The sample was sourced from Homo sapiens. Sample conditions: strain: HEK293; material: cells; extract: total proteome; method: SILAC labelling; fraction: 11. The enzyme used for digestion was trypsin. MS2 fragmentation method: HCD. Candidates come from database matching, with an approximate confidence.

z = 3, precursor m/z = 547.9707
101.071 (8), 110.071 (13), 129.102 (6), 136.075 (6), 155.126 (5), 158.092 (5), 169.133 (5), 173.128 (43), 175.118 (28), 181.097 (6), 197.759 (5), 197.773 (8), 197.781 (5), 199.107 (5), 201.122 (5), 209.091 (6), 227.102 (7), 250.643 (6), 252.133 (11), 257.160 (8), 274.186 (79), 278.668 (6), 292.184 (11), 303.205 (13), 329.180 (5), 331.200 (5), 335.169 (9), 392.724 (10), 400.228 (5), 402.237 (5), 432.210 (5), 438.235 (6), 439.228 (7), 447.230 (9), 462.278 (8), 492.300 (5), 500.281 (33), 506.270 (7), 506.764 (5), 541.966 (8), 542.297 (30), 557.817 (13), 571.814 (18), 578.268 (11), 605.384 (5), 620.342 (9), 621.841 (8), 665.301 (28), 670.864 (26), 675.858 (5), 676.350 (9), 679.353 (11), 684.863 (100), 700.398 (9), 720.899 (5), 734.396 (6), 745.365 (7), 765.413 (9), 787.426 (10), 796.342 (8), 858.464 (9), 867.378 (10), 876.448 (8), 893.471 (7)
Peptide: KRDRVEASSLPEVR (confidence 99%)
PTMs: none
Chemical formula: C68H120N24O23
Calculated mass: 1640.8958 Da
Precursor error: -3.4 ppm
Explained intensity: 60%
Backbone bonds with an ion: 10 of 13
Source protein: La-related protein 7 (LARP7, Q4G0J3)
Residues: 278-291
Species: Homo sapiens
Annotation:
101.071 8 ?
110.071 13 ?
129.102 6 ?
136.075 6 ?
155.126 5 ?
158.092 5 y1-NH3
169.133 5 ?
173.128 43 SL-CO internal
175.118 28 y1
181.097 6 ?
197.759 5 ?
197.773 8 ?
197.781 5 ?
199.107 5 ?
201.122 5 SL internal
209.091 6 ?
227.102 7 ?
250.643 6 y4 2+
252.133 11 ?
257.160 8 y2-NH3
274.186 79 y2
278.668 6 b4 2+
292.184 11 ?
303.205 13 ?
329.180 5 ?
331.200 5 ?
335.169 9 ?
392.724 10 b6 2+
400.228 5 b3
402.237 5 ?
432.210 5 ?
438.235 6 ?
439.228 7 ?
447.230 9 ?
462.278 8 ?
492.300 5 ?
500.281 33 y4
506.270 7 b9-H2O 2+
506.764 5 b9-NH3 2+
541.966 8 parent-H2O 3+
542.297 30 parent-NH3 3+
557.817 13 ?
571.814 18 b10 2+
578.268 11 ?
605.384 5 ?
620.342 9 b11 2+
621.841 8 y11 2+
665.301 28 ?
670.864 26 ?
675.858 5 b12-H2O 2+
676.350 9 b12-NH3 2+
679.353 11 y12 2+
684.863 100 b12 2+
700.398 9 y6
720.899 5 ?
734.396 6 b13 2+
745.365 7 ?
765.413 9 ?
787.426 10 y7
796.342 8 ?
858.464 9 y8
867.378 10 ?
876.448 8 ?
893.471 7 ?
Probable second peptide in the scan: EPAMSMNSAR (2+), giving b2 227.10, y4 447.23, y5 578.27, y6 665.30, y7 796.34, y8 867.38